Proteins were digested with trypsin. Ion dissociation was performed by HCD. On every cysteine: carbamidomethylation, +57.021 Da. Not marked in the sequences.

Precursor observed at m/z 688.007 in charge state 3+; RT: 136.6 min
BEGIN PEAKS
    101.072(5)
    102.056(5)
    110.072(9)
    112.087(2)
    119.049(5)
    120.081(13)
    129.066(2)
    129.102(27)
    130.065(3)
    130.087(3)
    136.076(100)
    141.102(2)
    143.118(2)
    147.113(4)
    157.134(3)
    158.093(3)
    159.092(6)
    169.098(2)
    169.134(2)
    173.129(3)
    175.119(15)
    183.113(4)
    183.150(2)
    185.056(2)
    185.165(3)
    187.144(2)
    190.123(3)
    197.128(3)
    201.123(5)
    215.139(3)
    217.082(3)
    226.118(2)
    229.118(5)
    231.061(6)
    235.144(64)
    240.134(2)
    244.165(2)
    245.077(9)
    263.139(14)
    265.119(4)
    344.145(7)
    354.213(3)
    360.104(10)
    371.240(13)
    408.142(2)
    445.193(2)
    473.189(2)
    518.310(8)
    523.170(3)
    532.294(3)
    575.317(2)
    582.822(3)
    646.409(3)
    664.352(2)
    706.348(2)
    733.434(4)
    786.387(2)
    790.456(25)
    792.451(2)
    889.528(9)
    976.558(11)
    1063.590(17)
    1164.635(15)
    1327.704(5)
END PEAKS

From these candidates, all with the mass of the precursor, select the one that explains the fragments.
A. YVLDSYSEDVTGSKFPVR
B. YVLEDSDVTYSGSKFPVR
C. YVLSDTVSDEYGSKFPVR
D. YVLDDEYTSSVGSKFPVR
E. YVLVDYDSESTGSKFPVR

Best fit: D
Matches among the b and y ions: 8 for A, 7 for B, 7 for C, 16 for D and 7 for E.

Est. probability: 99%
Annotation: 175.119 [y1]; 371.240 [y3]; 518.310 [y4]; 646.409 [y5]; 733.434 [y6]; 790.456 [y7]; 889.528 [y8]; 976.558 [y9]; 1063.590 [y10]; 532.294 [y10^2+]; 1164.635 [y11]; 582.822 [y11^2+]; 1327.704 [y12]; 664.352 [y12^2+]; 786.387 [y14^2+]; 263.139 [b2]; 158.093 [y1-NH3]; 354.213 [y3-NH3]; 235.144 [a2]; 169.134 [internal PV-CO]; 197.128 [internal PV]; 201.123 [internal LD-CO]; 217.082 [internal DE-CO]; 229.118 [internal LD]; 231.061 [internal DD]; 245.077 [internal DE]; 265.119 [internal YT]; 344.145 [internal LDD]; 360.104 [internal DDE]; 408.142 [internal DEY]; 473.189 [internal LDDE]; 523.170 [internal DDEY]; 102.056 [E immonium]; 112.087 [R-NH3 immonium]; 120.081 [F immonium]; 136.076 [Y immonium]